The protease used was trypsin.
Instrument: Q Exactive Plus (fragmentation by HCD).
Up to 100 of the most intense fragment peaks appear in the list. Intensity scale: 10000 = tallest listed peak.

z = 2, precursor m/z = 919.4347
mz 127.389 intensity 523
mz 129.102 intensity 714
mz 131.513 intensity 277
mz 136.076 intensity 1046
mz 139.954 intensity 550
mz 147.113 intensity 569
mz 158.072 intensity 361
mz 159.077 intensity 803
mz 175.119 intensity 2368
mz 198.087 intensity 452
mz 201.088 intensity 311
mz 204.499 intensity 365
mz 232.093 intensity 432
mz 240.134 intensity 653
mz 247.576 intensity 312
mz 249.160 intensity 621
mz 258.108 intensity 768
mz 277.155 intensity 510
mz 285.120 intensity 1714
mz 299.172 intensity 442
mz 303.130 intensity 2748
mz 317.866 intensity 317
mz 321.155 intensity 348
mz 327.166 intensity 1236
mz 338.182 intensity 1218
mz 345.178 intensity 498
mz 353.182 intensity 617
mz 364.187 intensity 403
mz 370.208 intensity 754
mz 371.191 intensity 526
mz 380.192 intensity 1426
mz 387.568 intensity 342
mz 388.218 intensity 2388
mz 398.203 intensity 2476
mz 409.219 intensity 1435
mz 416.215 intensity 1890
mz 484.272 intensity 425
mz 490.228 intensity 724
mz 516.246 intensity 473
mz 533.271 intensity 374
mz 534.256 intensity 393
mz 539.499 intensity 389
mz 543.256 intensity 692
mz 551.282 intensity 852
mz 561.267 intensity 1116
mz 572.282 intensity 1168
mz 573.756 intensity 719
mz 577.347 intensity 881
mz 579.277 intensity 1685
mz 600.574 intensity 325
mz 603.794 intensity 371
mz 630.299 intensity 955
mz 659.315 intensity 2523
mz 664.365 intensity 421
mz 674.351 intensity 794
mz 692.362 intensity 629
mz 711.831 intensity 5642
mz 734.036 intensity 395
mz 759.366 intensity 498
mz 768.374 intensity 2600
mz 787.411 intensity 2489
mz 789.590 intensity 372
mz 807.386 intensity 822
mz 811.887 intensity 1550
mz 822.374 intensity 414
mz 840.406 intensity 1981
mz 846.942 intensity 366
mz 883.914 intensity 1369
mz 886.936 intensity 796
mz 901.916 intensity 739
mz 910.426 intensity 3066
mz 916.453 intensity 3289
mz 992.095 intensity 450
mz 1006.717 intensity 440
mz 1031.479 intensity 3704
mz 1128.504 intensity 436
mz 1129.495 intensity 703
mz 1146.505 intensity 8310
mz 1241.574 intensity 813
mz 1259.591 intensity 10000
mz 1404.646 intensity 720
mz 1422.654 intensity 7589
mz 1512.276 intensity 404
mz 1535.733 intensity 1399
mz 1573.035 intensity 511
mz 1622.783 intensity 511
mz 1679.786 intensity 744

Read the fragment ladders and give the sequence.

The precursor's neutral mass is 1836.855 Da, given m/z 919.4347 and charge 2+.

With water plus a proton (19.018) as the starting point, the y ladder from the C-terminus reads:
y1 175.119: +156.101 = R
y2 338.182: +163.063 = Y
y3 409.219: +71.037 = A
y4 572.282: +163.063 = Y
y5 659.315: +87.033 = S
y6 787.411: +128.096 = K
y7 916.453: +129.042 = E
y8 1031.479: +115.026 = D
y9 1146.505: +115.026 = D
y10 1259.591: +113.086 = L/I
y11 1422.654: +163.063 = Y
y12 1535.733: +113.079 = L/I
y13 1622.783: +87.050 = S
y14 1679.786: +57.003 = G
Taking the last y ion from MH+ leaves 158.08 = tentatively A + S, or G + T, order unknown

The b ions, taken from the N-terminus, build up from a proton (1.007):
b2 159.077: +158.070 = tentatively A + S, or G + T, order unknown
b4 303.130: +144.053 = tentatively G + S, order unknown
b5 416.215: +113.085 = L/I
b6 579.277: +163.062 = Y
b7 692.362: +113.085 = L/I
b8 807.386: +115.024 = D

Putting the steps together: [158.070 Da]GSLYLDDEKSYAYR. This is not a full sequence. Mass does not tell L from I, so L stands for either.

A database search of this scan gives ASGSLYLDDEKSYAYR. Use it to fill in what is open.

- AS: calculated 158.069, observed 158.070
Its calculated mass is 1836.853 Da, and the precursor gives 1836.855.

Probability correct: 0.99
Fragment matches:
m/z 175.12: y_1
m/z 338.18: y_2
m/z 409.22: y_3
m/z 572.28: y_4
m/z 659.32: y_5
m/z 787.41: y_6
m/z 916.45: y_7
m/z 1031.48: y_8
m/z 516.25: y_8++
m/z 1146.51: y_9
m/z 573.76: y_9++
m/z 1259.59: y_10
m/z 630.30: y_10++
m/z 1422.65: y_11
m/z 711.83: y_11++
m/z 1535.73: y_12
m/z 768.37: y_12++
m/z 1622.78: y_13
m/z 811.89: y_13++
m/z 1679.79: y_14
m/z 840.41: y_14++
m/z 883.91: y_15++
m/z 159.08: b_2
m/z 303.13: b_4
m/z 416.22: b_5
m/z 579.28: b_6
m/z 692.36: b_7
m/z 807.39: b_8
m/z 321.16: y_2-NH3
m/z 1128.50: y_9-H2O
m/z 1241.57: y_10-H2O
m/z 1404.65: y_11-H2O
m/z 759.37: y_12-H2O++
m/z 198.09: b_3-H2O
m/z 285.12: b_4-H2O
m/z 398.20: b_5-H2O
m/z 561.27: b_6-H2O
m/z 674.35: b_7-H2O
m/z 388.22: a_5
m/z 551.28: a_6
m/z 664.37: a_7
m/z 910.43: p-H2O++
m/z 232.09: int. SGS
m/z 249.16: int. LY-CO
m/z 277.16: int. LY
m/z 327.17: int. EKS-H2O
m/z 345.18: int. EKS
m/z 364.19: int. SLY
m/z 136.08: imm Y